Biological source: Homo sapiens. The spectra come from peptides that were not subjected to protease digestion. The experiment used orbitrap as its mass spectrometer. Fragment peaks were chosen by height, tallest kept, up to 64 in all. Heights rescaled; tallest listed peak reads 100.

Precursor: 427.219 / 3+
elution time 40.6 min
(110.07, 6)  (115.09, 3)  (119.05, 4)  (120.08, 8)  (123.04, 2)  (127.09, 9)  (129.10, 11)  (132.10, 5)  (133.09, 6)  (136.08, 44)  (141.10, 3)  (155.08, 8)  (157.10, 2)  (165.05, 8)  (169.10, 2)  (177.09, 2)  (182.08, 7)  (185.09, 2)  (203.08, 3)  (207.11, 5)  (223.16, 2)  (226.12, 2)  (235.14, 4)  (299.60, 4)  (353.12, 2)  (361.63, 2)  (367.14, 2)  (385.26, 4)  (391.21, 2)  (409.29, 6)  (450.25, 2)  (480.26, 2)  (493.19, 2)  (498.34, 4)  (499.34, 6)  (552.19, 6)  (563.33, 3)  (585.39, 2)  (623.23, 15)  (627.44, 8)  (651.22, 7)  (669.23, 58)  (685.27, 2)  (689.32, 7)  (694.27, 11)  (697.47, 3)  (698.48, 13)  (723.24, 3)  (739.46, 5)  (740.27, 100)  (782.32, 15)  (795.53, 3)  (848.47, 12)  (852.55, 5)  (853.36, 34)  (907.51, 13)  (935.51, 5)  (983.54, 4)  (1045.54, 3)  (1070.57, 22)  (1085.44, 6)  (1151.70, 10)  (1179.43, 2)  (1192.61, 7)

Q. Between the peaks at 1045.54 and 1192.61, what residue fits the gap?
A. It works out to 147.07, which fits phenylalanine (F) (residue mass 147.07).

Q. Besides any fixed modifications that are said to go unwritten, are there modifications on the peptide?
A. Negative.

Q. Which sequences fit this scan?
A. {"SFRSITRSYY": "99%"}

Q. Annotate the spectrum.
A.
| m/z | ion |
|---|---|
| 120.08 | Imm-F |
| 136.08 | Imm-Y |
| 182.08 | y1 |
| 207.11 | a2 |
| 391.21 | b3 |
| 689.32 | y5 |
| 848.47 | b7 |
| 907.51 | a8 |
| 935.51 | b8 |
| 1045.54 | y8 |
| 1192.61 | y9 |

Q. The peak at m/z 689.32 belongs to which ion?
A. The m/z 689.32 peak is y5, meaning the last 5 residues (TRSYY), charge 1+.

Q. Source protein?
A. Ras-related protein Rab-2A (RAB2A, P61019), residues 67 to 76; number of other genes with the same peptide: 1.